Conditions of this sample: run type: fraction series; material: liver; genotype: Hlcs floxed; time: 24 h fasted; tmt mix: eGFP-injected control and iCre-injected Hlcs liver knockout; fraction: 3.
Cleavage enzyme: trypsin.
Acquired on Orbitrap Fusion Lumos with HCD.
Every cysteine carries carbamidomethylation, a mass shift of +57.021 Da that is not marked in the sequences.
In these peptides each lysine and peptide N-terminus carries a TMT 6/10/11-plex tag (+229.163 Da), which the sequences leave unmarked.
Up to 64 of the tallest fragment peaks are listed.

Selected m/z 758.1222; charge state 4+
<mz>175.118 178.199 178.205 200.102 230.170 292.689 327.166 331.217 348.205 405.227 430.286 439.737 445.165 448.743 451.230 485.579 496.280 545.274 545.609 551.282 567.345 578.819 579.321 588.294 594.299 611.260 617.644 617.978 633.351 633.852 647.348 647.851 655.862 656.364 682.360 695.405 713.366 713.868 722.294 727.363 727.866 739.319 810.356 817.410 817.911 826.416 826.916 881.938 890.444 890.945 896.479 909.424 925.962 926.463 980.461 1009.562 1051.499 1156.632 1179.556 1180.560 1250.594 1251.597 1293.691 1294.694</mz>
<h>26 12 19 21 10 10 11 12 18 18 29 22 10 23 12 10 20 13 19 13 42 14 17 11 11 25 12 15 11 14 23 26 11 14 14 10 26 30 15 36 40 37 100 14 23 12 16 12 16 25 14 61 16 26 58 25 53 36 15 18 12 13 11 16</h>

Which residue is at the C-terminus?
Arginine (R)

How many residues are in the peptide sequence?
24 residues.

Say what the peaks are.
175.118 -> y1 +R; 451.230 -> y3 +FE; 611.260 -> y4 +C; 739.319 -> y5 +Q; 810.356 -> y6 +A; 909.424 -> y7 +V; 980.461 -> y8 +A; 1051.499 -> y9 +A; 1179.556 -> y10 +Q; 1250.594 -> y11 +A; 331.217 -> b1 +T; 430.286 -> b2 +V; 567.345 -> b3 +H; 695.405 -> b4 +Q; 348.205 -> b4^2; 405.227 -> b5^2 +N; 896.479 -> b6 +S; 448.743 -> b6^2; 1009.562 -> b7 +I; 1156.632 -> b8 +F; 578.819 -> b8^2; 1293.691 -> b9 +H; 647.348 -> b9^2; 727.363 -> b10^2 +C; 826.416 -> b12^2 +PT; 551.282 -> b12^3; 890.444 -> b13^2 +Q; 925.962 -> b14^2 +A; 617.644 -> b14^3; 722.294 -> y5-17; 439.737 -> b6-18^2; 496.280 -> b7-18^2; 817.410 -> b12-18^2; 881.938 -> b13-17^2; 200.102 -> internal QA; 327.166 -> internal PTQ; 445.165 -> internal FHC; 230.170 -> intact tag; 579.321 -> b8^2 iso1; 617.978 -> b14^3 iso1; 647.851 -> b9^2 iso1; 727.866 -> b10^2 iso1; 817.911 -> b12-18^2 iso1; 826.916 -> b12^2 iso1; 890.945 -> b13^2 iso1; 926.463 -> b14^2 iso1; 1180.560 -> y10 iso1; 1251.597 -> y11 iso1; 1294.694 -> b9 iso1

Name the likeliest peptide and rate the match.
TVHQNSIFHCPTQAQAAVAQCFER
Reliability: 99%
Lower-ranked matches: -

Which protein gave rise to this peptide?
Kynurenine--oxoglutarate transaminase 1 (Kyat1, Q8BTY1), residues 271 to 294.